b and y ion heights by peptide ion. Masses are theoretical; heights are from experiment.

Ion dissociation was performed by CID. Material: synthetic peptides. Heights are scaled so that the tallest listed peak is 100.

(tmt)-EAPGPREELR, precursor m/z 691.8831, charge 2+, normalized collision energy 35
  288.203(80) (y(2))
  359.213(22) (b(1))
  417.246(9) (y(3))
  419.243(1) (b(6)(2+))
  428.735(2) (y(7)(2+))
  430.250(17) (b(2))
  477.262(7) (y(8)(2+))
  483.764(3) (b(7)(2+))
  512.780(100) (y(9)(2+))
  527.303(2) (b(3))
  546.288(5) (y(4))
  548.285(5) (b(8)(2+))
  584.324(6) (b(4))
  604.827(8) (b(9)(2+))
  681.377(1) (b(5))
  799.442(2) (y(6))
  837.478(5) (b(6))
  856.464(1) (y(7))
  953.516(11) (y(8))
  966.521(15) (b(7))
  1024.553(15) (y(9))
  1095.563(80) (b(8))
  1208.647(15) (b(9))

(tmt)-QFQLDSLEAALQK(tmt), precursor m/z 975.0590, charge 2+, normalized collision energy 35
  358.229(15) (b(1))
  376.276(18) (y(1))
  504.334(18) (y(2))
  505.297(17) (b(2))
  617.418(21) (y(3))
  633.356(31) (b(3))
  688.456(19) (y(4))
  746.440(17) (b(4))
  759.493(33) (y(5))
  861.467(100) (b(5))
  888.535(23) (y(6))
  948.499(17) (b(6))
  1001.619(11) (y(7))
  1061.583(15) (b(7))
  1088.651(95) (y(8))
  1190.625(34) (b(8))
  1203.678(32) (y(9))
  1261.663(22) (b(9))
  1316.762(21) (y(10))
  1332.700(28) (b(10))
  1444.821(13) (y(11))
  1445.784(21) (b(11))
  1573.842(14) (b(12))
  1591.889(24) (y(12))

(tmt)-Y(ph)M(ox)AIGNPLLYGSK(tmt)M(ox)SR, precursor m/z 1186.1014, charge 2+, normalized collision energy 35
  409.186(2) (y(3))
  473.200(6) (b(1))
  620.235(2) (b(2))
  691.272(5) (b(3))
  766.444(3) (y(4))
  784.427(7) (y(12)(2+))
  804.356(12) (b(4))
  853.476(5) (y(5))
  861.378(4) (b(5))
  876.487(2) (y(14)(2+))
  910.498(23) (y(6))
  950.005(2) (y(15)(2+))
  975.421(28) (b(6))
  982.012(2) (b(13)(2+))
  1055.530(7) (b(14)(2+))
  1072.474(5) (b(7))
  1073.561(100) (y(7))
  1099.046(4) (b(15)(2+))
  1298.642(16) (b(9))
  1299.729(8) (y(9))
  1396.782(29) (y(10))
  1461.705(13) (b(10))
  1510.825(5) (y(11))
  1518.727(4) (b(11))
  1567.846(16) (y(12))
  1680.930(3) (y(13))
  1751.968(2) (y(14))
  1899.003(2) (y(15))
  1963.016(1) (b(13))

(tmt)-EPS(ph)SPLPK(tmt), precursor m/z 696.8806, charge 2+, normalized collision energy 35
  359.213(100) (b(1))
  376.276(11) (y(1))
  456.266(3) (b(2))
  469.251(2) (y(6)(2+))
  473.328(81) (y(2))
  517.778(3) (y(7)(2+))
  586.413(6) (y(3))
  623.264(5) (b(3))
  683.465(41) (y(4))
  710.296(2) (b(4))
  770.497(64) (y(5))
  807.349(4) (b(5))
  920.433(17) (b(6))
  937.496(60) (y(6))
  1017.486(1) (b(7))
  1034.548(31) (y(7))

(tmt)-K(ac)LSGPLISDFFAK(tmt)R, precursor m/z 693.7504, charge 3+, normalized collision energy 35
  266.692(3) (y(2)(2+))
  302.211(2) (y(3)(2+))
  375.745(3) (y(4)(2+))
  377.737(10) (b(5)(2+))
  400.276(29) (b(1))
  434.279(2) (b(6)(2+))
  449.279(100) (y(5)(2+))
  490.821(7) (b(7)(2+))
  506.793(6) (y(6)(2+))
  513.360(17) (b(2))
  532.377(3) (y(2))
  534.337(2) (b(8)(2+))
  550.309(7) (y(7)(2+))
  600.392(12) (b(3))
  603.414(7) (y(3))
  606.851(7) (y(8)(2+))
  657.413(26) (b(4))
  663.393(2) (y(9)(2+))
  665.384(1) (b(10)(2+))
  711.919(9) (y(10)(2+))
  740.430(27) (y(11)(2+))
  750.482(9) (y(4))
  754.466(1) (b(5))
  783.946(41) (y(12)(2+))
  840.488(62) (y(13)(2+))
  867.550(31) (b(6))
  897.551(13) (y(5))
  953.066(27) (b(13)(2+))
  980.634(10) (b(7))
  1012.578(5) (y(6))
  1067.666(3) (b(8))
  1099.610(17) (y(7))
  1182.693(40) (b(9))
  1212.694(3) (y(8))
  1325.778(2) (y(9))
  1329.762(1) (b(10))
  1422.831(1) (y(10))
  1479.852(1) (y(11))
  1566.884(2) (y(12))

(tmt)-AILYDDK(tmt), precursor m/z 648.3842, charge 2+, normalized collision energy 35
  301.207(33) (b(1))
  376.276(100) (y(1))
  385.200(1) (y(4)(2+))
  414.291(48) (b(2))
  491.303(69) (y(2))
  527.375(42) (b(3))
  606.330(26) (y(3))
  690.439(17) (b(4))
  769.393(50) (y(4))
  805.466(79) (b(5))
  882.477(49) (y(5))
  920.493(87) (b(6))
  995.561(25) (y(6))

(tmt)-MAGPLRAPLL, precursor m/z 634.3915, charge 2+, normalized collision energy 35
  245.186(3) (y(2))
  342.239(14) (y(3))
  361.211(41) (b(1))
  413.276(7) (y(4))
  428.257(82) (b(6)(2+))
  432.248(30) (b(2))
  463.776(28) (b(7)(2+))
  489.269(38) (b(3))
  512.302(17) (b(8)(2+))
  568.844(71) (b(9)(2+))
  569.377(11) (y(5))
  586.322(2) (b(4))
  682.461(3) (y(6))
  699.406(23) (b(5))
  779.514(27) (y(7))
  836.535(67) (y(8))
  855.507(12) (b(6))
  907.572(100) (y(9))
  926.544(7) (b(7))
  1136.681(2) (b(9))

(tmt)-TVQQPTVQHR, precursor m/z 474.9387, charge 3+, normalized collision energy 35
  156.593(1) (y(2)(2+))
  175.119(17) (y(1))
  220.622(3) (y(3)(2+))
  270.156(4) (y(4)(2+))
  312.178(12) (y(2))
  320.680(3) (y(5)(2+))
  331.218(9) (b(1))
  369.206(71) (y(6)(2+))
  430.286(71) (b(2))
  433.236(17) (y(7)(2+))
  440.236(34) (y(3))
  497.265(6) (y(8)(2+))
  539.305(26) (y(4))
  546.799(5) (y(9)(2+))
  558.345(60) (b(3))
  624.849(18) (b(9)(2+))
  640.353(17) (y(5))
  686.403(62) (b(4))
  737.405(100) (y(6))
  865.464(3) (y(7))

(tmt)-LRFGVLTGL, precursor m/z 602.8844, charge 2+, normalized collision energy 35
  189.123(8) (y(2))
  290.171(16) (y(3))
  343.254(9) (b(1))
  352.226(6) (b(4)(2+))
  401.760(25) (b(5)(2+))
  403.255(5) (y(4))
  458.303(62) (b(6)(2+))
  499.355(40) (b(2))
  502.324(3) (y(5))
  508.826(100) (b(7)(2+))
  537.337(81) (b(8)(2+))
  559.345(3) (y(6))
  646.424(3) (b(3))
  703.445(5) (b(4))
  706.413(3) (y(7))
  802.514(30) (b(5))
  862.515(15) (y(8))
  915.598(52) (b(6))
  1016.645(12) (b(7))
  1073.667(9) (b(8))

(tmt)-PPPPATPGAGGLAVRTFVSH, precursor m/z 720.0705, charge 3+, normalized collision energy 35
  243.109(6) (y(2))
  342.177(2) (y(3))
  423.235(1) (y(7)(2+))
  424.276(1) (b(2))
  458.754(3) (y(8)(2+))
  489.246(2) (y(4))
  515.296(2) (y(9)(2+))
  521.328(1) (b(3))
  543.806(4) (y(10)(2+))
  572.317(3) (y(11)(2+))
  590.293(4) (y(5))
  607.836(4) (y(12)(2+))
  636.346(1) (y(13)(2+))
  684.873(56) (y(14)(2+))
  689.418(17) (b(5))
  735.397(3) (y(15)(2+))
  746.394(12) (y(6))
  784.959(9) (b(15)(2+))
  790.466(46) (b(6))
  819.442(1) (y(17)(2+))
  835.483(6) (b(16)(2+))
  845.463(11) (y(7))
  867.968(6) (y(18)(2+))
  887.519(2) (b(7))
  909.017(29) (b(17)(2+))
  916.500(25) (y(8))
  944.540(8) (b(8))
  958.551(85) (b(18)(2+))
  1002.067(100) (b(19)(2+))
  1015.577(3) (b(9))
  1029.584(3) (y(9))
  1072.599(2) (b(10))
  1086.605(4) (y(10))
  1129.620(2) (b(11))
  1143.627(8) (y(11))
  1214.664(3) (y(12))
  1271.686(2) (y(13))
  1368.738(3) (y(14))

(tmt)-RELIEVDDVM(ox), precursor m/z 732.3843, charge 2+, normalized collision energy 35
  435.766(5) (b(5)(2+))
  485.300(3) (b(6)(2+))
  542.814(38) (b(7)(2+))
  594.244(2) (y(5))
  600.327(100) (b(8)(2+))
  628.398(2) (b(3))
  649.861(25) (b(9)(2+))
  723.287(16) (y(6))
  741.482(2) (b(4))
  870.525(3) (b(5))
  969.593(3) (b(6))
  1084.620(3) (b(7))
  1199.647(3) (b(8))
  1298.715(3) (b(9))

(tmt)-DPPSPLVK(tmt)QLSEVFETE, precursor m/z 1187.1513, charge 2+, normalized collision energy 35
  345.197(24) (b(1))
  442.250(1) (b(2))
  539.303(2) (b(3))
  626.335(6) (b(4))
  646.903(3) (b(8)(2+))
  710.932(9) (b(9)(2+))
  753.330(11) (y(6))
  767.474(12) (b(10)(2+))
  810.990(10) (b(11)(2+))
  836.472(5) (b(6))
  875.511(50) (b(12)(2+))
  925.045(56) (b(13)(2+))
  935.540(9) (b(7))
  966.530(2) (y(15)(2+))
  998.580(36) (b(14)(2+))
  1015.056(100) (y(16)(2+))
  1063.101(68) (b(15)(2+))
  1113.625(25) (b(16)(2+))
  1292.798(5) (b(8))
  1420.856(3) (b(9))
  1438.763(12) (y(10))
  1533.940(2) (b(10))
  1537.831(4) (y(11))
  1620.973(1) (b(11))
  1747.968(7) (y(13))
  1750.015(2) (b(12))
  1835.000(4) (y(14))
  1932.053(1) (y(15))

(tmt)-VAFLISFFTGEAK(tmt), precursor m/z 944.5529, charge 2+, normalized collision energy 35
  329.239(19) (b(1))
  376.276(68) (y(1))
  400.276(31) (b(2))
  441.250(1) (y(6)(2+))
  447.313(32) (y(2))
  514.784(2) (y(7)(2+))
  547.344(48) (b(3))
  558.300(4) (y(8)(2+))
  576.355(6) (y(3))
  614.842(2) (y(9)(2+))
  633.377(45) (y(4))
  660.428(85) (b(4))
  671.384(6) (y(10)(2+))
  734.425(41) (y(5))
  744.919(14) (y(11)(2+))
  773.512(72) (b(5))
  780.437(4) (y(12)(2+))
  860.544(44) (b(6))
  881.493(71) (y(6))
  1007.613(20) (b(7))
  1028.561(49) (y(7))
  1115.593(100) (y(8))
  1154.681(20) (b(8))
  1228.677(53) (y(9))
  1255.729(18) (b(9))
  1312.750(4) (b(10))
  1341.762(24) (y(10))
  1441.793(17) (b(11))
  1488.830(15) (y(11))
  1512.830(21) (b(12))
  1559.867(24) (y(12))

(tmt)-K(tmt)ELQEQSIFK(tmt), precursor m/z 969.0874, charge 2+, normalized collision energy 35
  376.276(43) (y(1))
  523.344(100) (y(2))
  543.832(6) (b(5)(2+))
  587.428(56) (b(1))
  607.861(16) (b(6)(2+))
  636.428(31) (y(3))
  651.377(23) (b(7)(2+))
  707.919(16) (b(8)(2+))
  716.471(62) (b(2))
  723.460(49) (y(4))
  781.453(17) (b(9)(2+))
  829.555(33) (b(3))
  851.519(58) (y(5))
  957.613(38) (b(4))
  980.561(25) (y(6))
  1086.656(75) (b(5))
  1108.620(39) (y(7))
  1214.714(56) (b(6))
  1221.704(63) (y(8))
  1301.747(48) (b(7))
  1350.747(75) (y(9))
  1414.831(76) (b(8))
  1561.899(82) (b(9))